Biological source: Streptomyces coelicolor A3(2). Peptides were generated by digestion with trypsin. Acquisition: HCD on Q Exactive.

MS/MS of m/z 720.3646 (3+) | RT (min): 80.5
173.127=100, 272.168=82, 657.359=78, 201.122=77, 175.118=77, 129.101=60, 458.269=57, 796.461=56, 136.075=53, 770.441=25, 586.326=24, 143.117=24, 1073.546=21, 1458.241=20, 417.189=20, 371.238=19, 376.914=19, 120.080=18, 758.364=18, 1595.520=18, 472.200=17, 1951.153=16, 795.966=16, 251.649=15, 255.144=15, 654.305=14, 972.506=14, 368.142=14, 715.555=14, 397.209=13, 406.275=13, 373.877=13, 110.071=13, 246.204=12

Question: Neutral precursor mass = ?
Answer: (m/z − 1.00728) × 3 = 2158.072 Da.

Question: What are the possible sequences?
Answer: TVAGLDDVTDVTSDLAQSVPR (confidence 0.99)

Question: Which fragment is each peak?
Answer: y1 = 175.118 | y2 = 272.168 | y3 = 371.238 | y4 = 458.269 | y5 = 586.326 | y6 = 657.359 | y7 = 770.441 | y9 = 972.506 | y10 = 1073.546 | b2 = 201.122 | y2-NH3 = 255.144 | b7-H2O = 654.305 | a2 = 173.127

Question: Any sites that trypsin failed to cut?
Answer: It has none.